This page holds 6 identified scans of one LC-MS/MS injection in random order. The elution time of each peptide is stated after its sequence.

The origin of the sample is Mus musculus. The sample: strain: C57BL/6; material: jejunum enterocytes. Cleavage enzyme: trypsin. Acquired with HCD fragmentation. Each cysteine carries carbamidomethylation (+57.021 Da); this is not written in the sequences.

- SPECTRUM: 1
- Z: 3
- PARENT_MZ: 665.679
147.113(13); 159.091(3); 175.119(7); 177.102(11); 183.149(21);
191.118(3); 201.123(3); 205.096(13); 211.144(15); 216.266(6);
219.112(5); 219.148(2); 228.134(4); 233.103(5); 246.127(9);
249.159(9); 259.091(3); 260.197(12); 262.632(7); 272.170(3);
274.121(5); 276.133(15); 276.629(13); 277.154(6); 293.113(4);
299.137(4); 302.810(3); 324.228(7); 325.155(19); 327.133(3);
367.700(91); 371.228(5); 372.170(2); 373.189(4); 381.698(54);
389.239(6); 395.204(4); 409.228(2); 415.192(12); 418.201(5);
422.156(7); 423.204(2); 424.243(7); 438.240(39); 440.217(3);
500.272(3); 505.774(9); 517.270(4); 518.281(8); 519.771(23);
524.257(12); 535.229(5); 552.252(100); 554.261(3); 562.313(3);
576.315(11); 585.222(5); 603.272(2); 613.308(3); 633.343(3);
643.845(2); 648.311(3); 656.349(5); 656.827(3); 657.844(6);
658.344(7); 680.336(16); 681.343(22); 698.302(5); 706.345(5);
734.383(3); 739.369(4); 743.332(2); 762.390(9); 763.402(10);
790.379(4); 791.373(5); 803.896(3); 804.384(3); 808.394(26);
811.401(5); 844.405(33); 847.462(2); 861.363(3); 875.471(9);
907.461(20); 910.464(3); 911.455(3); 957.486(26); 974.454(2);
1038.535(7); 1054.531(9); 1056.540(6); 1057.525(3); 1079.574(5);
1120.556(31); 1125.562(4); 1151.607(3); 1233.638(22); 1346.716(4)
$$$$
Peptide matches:
1) REEHPLLYLYYEELK - confident, 99%
Annotation: y1 147.113, internal-PL-CO 183.149, internal-PL 211.144, internal-LY-CO 249.159, internal-EE 259.091, y2 260.197, b4^2+ 276.629, internal-LY 277.154, internal-YE 293.113, internal-YY-CO 299.137, internal-PLL 324.228, b5^2+ 325.155, internal-YY 327.133, y3-H2O 371.228, b6^2+ 381.698, y3 389.239, b3 415.192, internal-YEE 422.156, b7^2+ 438.240, internal-YLY 440.217, y4-H2O 500.272, y4 518.281, b8^2+ 519.771, a4 524.257, b4-NH3 535.229, b4 552.252, b9^2+ 576.315, internal-YYEE 585.222, b10^2+ 657.844, b10^2+ isotope 658.344, y5 681.343, b11^2+ 739.369, b6 762.390, b12^2+ 803.896, y6 844.405, b7 875.471, y14-NH3^2+ 911.455, y7 957.486, b8 1038.535, y8 1120.556, y9 1233.638, y10 1346.716
Likely also present: GFAFVQYVNER/2 at m/z 665.33, with y1 175.119, b2 205.096, b3 276.133, y3 418.201, b4 423.204, y4 517.270, y5 680.336, y6 808.394, y7 907.461, y8 1054.531, y9 1125.562
Retention time: 67.7 min

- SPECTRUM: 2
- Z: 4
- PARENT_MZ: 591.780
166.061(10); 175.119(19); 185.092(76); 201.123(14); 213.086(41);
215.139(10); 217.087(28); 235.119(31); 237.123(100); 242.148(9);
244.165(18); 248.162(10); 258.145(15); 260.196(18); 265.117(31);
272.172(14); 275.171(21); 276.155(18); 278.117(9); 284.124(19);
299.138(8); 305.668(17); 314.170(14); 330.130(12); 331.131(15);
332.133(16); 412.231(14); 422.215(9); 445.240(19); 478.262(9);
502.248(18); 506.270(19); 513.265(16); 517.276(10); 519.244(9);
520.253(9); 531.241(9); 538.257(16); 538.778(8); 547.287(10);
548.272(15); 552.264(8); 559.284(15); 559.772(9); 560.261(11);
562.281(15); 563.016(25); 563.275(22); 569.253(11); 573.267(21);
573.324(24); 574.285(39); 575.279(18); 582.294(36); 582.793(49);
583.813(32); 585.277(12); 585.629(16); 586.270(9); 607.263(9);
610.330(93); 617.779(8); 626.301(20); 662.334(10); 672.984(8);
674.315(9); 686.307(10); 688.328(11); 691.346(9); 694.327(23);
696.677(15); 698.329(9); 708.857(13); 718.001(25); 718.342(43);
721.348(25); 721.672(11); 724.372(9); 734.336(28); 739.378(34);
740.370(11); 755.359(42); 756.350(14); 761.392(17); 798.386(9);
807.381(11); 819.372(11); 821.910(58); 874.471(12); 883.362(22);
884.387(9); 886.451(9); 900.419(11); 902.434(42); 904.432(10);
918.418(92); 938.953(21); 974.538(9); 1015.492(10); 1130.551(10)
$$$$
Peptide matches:
1) DPAGM[+15.9949]PHPETGKDLYEPTHGAK - confident, 99%
Annotation: a2 185.092, y2-NH3 201.123, b2 213.086, y3-NH3 258.145, y3 275.171, b3 284.124, y6^2+ 305.668, y4 412.231, internal-PETGK 513.265, y15^3+ 548.272, internal-PAGM[+15.9949]PH 607.263, y6 610.330, b12^2+ 617.779, y19^3+ 694.327, y13^2+ 708.857, y20^3+ 718.001, y7 739.378, y15^2+ 821.910, b9-CH4SO 884.387, y8 902.434, y17^2+ 938.953, y10 1130.551
Retention time: 30.1 min

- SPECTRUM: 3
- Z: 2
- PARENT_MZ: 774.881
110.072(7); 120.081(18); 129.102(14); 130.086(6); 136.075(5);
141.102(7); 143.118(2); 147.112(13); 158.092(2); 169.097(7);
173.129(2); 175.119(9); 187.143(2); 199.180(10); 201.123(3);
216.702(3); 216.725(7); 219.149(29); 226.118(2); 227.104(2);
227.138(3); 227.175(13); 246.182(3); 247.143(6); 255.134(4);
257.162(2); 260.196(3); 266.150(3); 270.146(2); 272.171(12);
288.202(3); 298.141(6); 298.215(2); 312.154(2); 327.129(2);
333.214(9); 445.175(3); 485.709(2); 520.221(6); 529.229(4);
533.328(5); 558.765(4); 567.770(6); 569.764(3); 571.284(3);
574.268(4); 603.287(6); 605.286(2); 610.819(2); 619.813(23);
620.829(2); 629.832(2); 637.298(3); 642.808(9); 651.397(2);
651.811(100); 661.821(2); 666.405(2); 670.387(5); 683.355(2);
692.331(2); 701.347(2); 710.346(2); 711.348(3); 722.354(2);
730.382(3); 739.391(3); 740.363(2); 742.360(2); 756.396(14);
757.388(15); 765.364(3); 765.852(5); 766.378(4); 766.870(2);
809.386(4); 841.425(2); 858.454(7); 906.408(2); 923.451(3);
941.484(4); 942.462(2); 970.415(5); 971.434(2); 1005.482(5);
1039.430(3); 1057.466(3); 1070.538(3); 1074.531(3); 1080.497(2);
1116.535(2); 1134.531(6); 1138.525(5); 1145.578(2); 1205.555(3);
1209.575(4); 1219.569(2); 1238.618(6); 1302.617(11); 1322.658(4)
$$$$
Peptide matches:
1) FVPAEM[+15.9949]GMHTVSVK - confident, 99%
Annotation: imm(H) 110.072, imm(F) 120.081, y1-H2O 129.102, y1-NH3 130.086, internal-PA-CO 141.102, y1 147.112, internal-PA 169.097, internal-TV-CO 173.129, internal-TV 201.123, a2 219.149, y2 246.182, b2 247.143, internal-PAE 298.141, y3 333.214, internal-PAEM[+15.9949] 445.175, y5 533.328, y10-H2O^2+ 558.765, y10^2+ 567.770, y11-CH4SO^2+ 571.284, y11^2+ 603.287, y12-CH4SO^2+ 619.813, y12-H2O^2+ 642.808, y12^2+ 651.811, y6 670.387, y13-H2O^2+ 692.331, y13^2+ 701.347, precursor-NH3^2+ 766.378, y8-NH3 841.425, y8 858.454, y9-CH4SO 941.484, y9 1005.482, y10 1134.531, y11 1205.555, y12-CH4SO 1238.618, y12 1302.617
Retention time: 40.7 min

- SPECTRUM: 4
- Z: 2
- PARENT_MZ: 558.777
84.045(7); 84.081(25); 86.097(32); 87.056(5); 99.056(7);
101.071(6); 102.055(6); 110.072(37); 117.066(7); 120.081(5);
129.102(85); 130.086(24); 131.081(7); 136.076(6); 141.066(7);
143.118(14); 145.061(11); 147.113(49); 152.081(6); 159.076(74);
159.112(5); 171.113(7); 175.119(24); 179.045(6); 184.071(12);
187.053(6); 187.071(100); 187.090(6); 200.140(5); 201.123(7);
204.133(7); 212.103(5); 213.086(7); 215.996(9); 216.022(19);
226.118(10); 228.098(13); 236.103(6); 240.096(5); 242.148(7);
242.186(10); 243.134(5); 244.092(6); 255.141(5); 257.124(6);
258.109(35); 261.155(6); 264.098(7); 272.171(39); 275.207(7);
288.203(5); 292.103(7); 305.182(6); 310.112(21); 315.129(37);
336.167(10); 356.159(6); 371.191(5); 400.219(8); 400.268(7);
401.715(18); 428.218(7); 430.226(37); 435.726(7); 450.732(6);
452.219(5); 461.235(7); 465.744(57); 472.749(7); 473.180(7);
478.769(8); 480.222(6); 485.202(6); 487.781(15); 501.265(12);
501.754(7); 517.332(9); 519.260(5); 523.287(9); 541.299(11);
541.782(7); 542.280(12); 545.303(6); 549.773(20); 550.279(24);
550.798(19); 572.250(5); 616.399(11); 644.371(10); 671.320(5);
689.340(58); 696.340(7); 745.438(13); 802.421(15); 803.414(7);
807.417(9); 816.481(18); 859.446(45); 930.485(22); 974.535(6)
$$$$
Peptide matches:
1) DAAGLECKPR - probable, 90%
Annotation: imm(E-H2O) 84.045, imm(K-NH3) 84.081, imm(L/I) 86.097, imm(E) 102.055, internal-GL-CO 143.118, a2 159.076, internal-GL 171.113, y1 175.119, b2 187.071, b3-H2O 240.096, internal-AGL 242.148, internal-LE 243.134, b3 258.109, y2 272.171, b4 315.129, y5-H2O^2+ 336.167, internal-AGLE 371.191, a5 400.219, y3 400.268, y6^2+ 401.715, b5 428.218, y7^2+ 430.226, y8^2+ 465.744, y9^2+ 501.265, precursor-H2O^2+ 549.773, precursor-H2O^2+ isotope 550.279, y5 689.340, y6 802.421, y7 859.446, y8 930.485
Likely also present: GDHYVLNGNK/2 at m/z 558.78, with y1 147.113, y2 261.155, b3 310.112, b4 473.180, y5 545.303, b5 572.250, y6 644.371
Retention time: 22.8 min

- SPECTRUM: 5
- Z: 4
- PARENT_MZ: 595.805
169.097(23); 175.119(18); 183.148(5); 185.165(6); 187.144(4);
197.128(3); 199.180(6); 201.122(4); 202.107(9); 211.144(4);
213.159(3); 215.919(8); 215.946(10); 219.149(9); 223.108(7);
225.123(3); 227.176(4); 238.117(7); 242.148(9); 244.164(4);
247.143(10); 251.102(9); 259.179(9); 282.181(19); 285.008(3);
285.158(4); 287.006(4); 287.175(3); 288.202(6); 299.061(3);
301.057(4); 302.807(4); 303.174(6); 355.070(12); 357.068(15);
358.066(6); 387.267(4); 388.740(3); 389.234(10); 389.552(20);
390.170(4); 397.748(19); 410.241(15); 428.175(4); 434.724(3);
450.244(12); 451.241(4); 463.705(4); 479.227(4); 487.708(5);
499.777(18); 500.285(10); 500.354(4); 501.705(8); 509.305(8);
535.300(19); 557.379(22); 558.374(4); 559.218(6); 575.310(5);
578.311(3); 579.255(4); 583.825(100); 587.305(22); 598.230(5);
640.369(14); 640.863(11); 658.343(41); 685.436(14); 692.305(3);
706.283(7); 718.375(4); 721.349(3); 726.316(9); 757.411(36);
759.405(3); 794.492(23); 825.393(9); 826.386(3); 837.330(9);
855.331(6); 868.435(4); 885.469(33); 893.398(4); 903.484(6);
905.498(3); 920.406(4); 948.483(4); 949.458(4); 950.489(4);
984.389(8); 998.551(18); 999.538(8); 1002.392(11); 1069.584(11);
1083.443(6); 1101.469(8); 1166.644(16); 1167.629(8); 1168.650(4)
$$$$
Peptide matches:
1) EM[+15.9949]KGDFMFVIPALQVAHFQR - confident, 98%
Annotation: internal-PA 169.097, y1 175.119, internal-IP-CO 183.148, internal-VI-CO 185.165, internal-IP 211.144, internal-VI 213.159, internal-FV-CO 219.149, internal-LQ 242.148, internal-FV 247.143, internal-IPA 282.181, y2 303.174, y10^3+ 389.552, internal-PALQ 410.241, b7^2+ 428.175, y7-NH3^2+ 434.724, y3 450.244, y8^2+ 499.777, b8^2+ 501.705, internal-PALQV 509.305, y9^2+ 535.300, b5-H2O 559.218, y10-NH3^2+ 575.310, y10^2+ 583.825, y4 587.305, y11^2+ 640.369, y5 658.343, b6-H2O 706.283, y6 757.411, b7-H2O 837.330, b7 855.331, y7-NH3 868.435, y7 885.469, b8-H2O 984.389, y8 998.551, b8 1002.392, y9 1069.584, b9 1101.469, y10 1166.644
Retention time: 82.3 min

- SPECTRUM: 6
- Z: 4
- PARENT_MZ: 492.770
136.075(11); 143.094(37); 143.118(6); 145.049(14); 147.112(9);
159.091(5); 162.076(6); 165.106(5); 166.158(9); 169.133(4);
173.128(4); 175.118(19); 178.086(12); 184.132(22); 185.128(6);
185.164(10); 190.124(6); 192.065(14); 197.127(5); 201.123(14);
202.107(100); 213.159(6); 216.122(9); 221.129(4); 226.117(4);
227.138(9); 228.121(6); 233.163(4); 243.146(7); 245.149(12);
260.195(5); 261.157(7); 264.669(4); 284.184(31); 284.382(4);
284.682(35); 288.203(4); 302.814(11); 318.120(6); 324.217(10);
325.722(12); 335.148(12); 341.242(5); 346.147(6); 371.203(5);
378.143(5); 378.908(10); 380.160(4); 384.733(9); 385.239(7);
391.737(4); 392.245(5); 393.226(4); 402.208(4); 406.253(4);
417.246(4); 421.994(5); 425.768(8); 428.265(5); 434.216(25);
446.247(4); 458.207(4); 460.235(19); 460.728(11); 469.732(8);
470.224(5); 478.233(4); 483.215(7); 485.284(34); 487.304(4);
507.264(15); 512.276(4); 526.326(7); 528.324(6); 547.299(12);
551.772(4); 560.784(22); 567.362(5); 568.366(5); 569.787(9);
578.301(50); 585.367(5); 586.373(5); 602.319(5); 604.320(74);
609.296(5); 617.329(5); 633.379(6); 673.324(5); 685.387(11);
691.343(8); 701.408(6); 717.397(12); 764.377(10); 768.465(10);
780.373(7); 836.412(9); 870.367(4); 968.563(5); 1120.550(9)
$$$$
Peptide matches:
1) KEDHVLESLSLLGLVCR - confident, 99%
Annotation: y1 175.118, b3-H2O^2+ 178.086, y2-NH3 318.120, y2 335.148, y3 434.216, b8-H2O^2+ 460.728, b8^2+ 469.732, y4 547.299, b10-H2O^2+ 560.784, b10^2+ 569.787, y5 604.320, b5 609.296, b11-H2O^2+ 617.329, y6 717.397, b10-H2O 1120.550
Retention time: 79.0 min